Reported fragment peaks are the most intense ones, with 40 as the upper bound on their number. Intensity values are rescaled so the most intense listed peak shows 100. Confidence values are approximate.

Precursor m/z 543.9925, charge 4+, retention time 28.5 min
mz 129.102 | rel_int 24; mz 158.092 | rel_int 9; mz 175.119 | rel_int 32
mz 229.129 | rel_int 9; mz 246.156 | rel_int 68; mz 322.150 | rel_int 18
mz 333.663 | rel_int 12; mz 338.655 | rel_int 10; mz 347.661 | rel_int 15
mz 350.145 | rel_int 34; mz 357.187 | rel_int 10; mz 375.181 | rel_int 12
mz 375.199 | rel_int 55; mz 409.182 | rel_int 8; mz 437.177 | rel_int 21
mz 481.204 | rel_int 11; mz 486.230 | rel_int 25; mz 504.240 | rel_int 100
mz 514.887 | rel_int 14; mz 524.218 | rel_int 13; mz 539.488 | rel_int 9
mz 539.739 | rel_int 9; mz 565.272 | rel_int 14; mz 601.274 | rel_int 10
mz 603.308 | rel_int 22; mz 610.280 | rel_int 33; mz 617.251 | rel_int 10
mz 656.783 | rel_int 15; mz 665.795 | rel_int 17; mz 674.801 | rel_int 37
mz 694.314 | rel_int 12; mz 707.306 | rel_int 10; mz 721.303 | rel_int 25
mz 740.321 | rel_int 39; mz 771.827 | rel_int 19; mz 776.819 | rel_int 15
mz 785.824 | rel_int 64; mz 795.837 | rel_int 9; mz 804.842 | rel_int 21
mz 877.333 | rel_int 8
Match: (pyro)-QTHSKEMESRDEEVEEAR (0.99)
Calculated mass: 2171.9389 Da; Mass error: +0.9 ppm; Share of listed intensity explained: 88%; Backbone bonds with an ion: 13 of 17; Protein: Unconventional myosin-XVIIIa (MYO18A, Q92614); Measured neutral mass: 2171.941 Da; Order not fixed by the main ion series: Q1-H3, S9-D11
Assigned peaks:
mz 129.102 | rel_int 24 | label ?; mz 158.092 | rel_int 9 | label y1-17; mz 175.119 | rel_int 32 | label y1
mz 229.129 | rel_int 9 | label y2-17; mz 246.156 | rel_int 68 | label y2; mz 322.150 | rel_int 18 | label a3
mz 333.663 | rel_int 12 | label ?; mz 338.655 | rel_int 10 | label b6-18^2+; mz 347.661 | rel_int 15 | label b6^2+
mz 350.145 | rel_int 34 | label b3; mz 357.187 | rel_int 10 | label y3-18; mz 375.181 | rel_int 12 | label ?
mz 375.199 | rel_int 55 | label y3; mz 409.182 | rel_int 8 | label a4; mz 437.177 | rel_int 21 | label b4
mz 481.204 | rel_int 11 | label b12^3+; mz 486.230 | rel_int 25 | label y4-18; mz 504.240 | rel_int 100 | label y4
mz 514.887 | rel_int 14 | label ?; mz 524.218 | rel_int 13 | label b13^3+; mz 539.488 | rel_int 9 | label parent-18^4+
mz 539.739 | rel_int 9 | label parent-17^4+; mz 565.272 | rel_int 14 | label b5; mz 601.274 | rel_int 10 | label y10-18^2+
mz 603.308 | rel_int 22 | label y5; mz 610.280 | rel_int 33 | label y10^2+; mz 617.251 | rel_int 10 | label ?
mz 656.783 | rel_int 15 | label b11^2+; mz 665.795 | rel_int 17 | label y11-18^2+; mz 674.801 | rel_int 37 | label y11^2+
mz 694.314 | rel_int 12 | label b6; mz 707.306 | rel_int 10 | label ?; mz 721.303 | rel_int 25 | label b12^2+
mz 740.321 | rel_int 39 | label y12^2+; mz 771.827 | rel_int 19 | label ?; mz 776.819 | rel_int 15 | label b13-18^2+
mz 785.824 | rel_int 64 | label b13^2+; mz 795.837 | rel_int 9 | label y13-18^2+; mz 804.842 | rel_int 21 | label y13^2+
mz 877.333 | rel_int 8 | label ?

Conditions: Sample: Homo sapiens. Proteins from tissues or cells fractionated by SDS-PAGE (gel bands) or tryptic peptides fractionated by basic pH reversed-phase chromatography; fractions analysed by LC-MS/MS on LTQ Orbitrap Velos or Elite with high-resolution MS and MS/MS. Experimental condition: clinical group: histologically normal; time: fetal; material: liver; extract: basic reversed-phase peptide fractionation; method: basic reversed-phase fractionation, LTQ Orbitrap Elite; fraction: 22. Digestion: trypsin. Peptides were fragmented with HCD.